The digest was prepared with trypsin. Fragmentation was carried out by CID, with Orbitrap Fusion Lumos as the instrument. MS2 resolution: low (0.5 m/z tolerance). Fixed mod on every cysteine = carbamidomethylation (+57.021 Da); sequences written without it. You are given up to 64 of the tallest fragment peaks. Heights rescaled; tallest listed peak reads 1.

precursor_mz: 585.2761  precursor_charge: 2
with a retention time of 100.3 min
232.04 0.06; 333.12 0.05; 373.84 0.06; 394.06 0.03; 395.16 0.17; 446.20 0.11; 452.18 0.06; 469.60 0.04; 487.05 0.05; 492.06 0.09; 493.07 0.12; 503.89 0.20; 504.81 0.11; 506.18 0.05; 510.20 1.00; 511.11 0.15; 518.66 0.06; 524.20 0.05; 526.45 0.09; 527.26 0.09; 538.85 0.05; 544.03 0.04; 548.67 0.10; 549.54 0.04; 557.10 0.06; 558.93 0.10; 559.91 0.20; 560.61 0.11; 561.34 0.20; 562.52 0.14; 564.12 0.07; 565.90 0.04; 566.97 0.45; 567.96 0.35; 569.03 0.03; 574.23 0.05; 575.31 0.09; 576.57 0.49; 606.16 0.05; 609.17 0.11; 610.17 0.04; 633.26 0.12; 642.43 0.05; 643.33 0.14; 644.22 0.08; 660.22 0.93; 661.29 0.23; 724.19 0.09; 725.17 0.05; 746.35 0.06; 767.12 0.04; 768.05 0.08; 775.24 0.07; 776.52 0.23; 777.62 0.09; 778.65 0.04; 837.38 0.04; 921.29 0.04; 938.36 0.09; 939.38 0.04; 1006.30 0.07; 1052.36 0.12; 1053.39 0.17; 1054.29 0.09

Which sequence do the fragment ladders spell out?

Precursor m/z 585.2761, charge 2+, neutral mass 1168.538 Da.

The y ions, taken from the C-terminus, build up from water plus a proton (19.018):
y2 232.04: +213.02 = a gap that fits G + R, or N + V (order open)
y3 395.16: +163.12 = Y
y4 510.20: +115.04 = D
y5 609.17: +98.97 = V
y6 724.19: +115.02 = D
y7 837.38: +113.19 = L/I
Subtract the last y ion from the whole peptide (MH+): 332.16 = an unassigned stretch

Start at 1.007 (a proton) and follow the b series from the N-terminus:
b? 333.12: +332.11 = an unassigned stretch
b? 446.20: +113.08 = L/I
b? 561.34: +115.14 = D
b? 660.22: +98.88 = V
b? 775.24: +115.02 = D
b? 938.36: +163.12 = Y
b? 1052.36: +114.00 = N
Delta mass, final b ion to full peptide (MH+ minus water): 99.17 = V

The steps fix <332.11>LDVDYNV, where a mass stands for residues that they leave open. Leu and Ile weigh the same, so both are written L.

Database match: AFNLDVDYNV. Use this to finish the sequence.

Gap 332.11 -> AFN (332.148)
The whole peptide comes to 1168.540 Da, against 1168.538 measured.

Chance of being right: 99%
Assigned peaks:
ion	m/z
y2	232.04
y3	395.16
y4	510.20
y5	609.17
y6	724.19
y7	837.38
b3	333.12
b4	446.20
b5	561.34
b6	660.22
b7	775.24
b8	938.36
b9	1052.36
y4-NH3	493.07
b6-H2O	642.43
b6-NH3	643.33
b8-NH3	921.29
precursor-H2O++	576.57
y4 iso1	511.11
y5 iso1	610.17
b6 iso1	661.29
y6 iso1	725.17
b8 iso1	939.38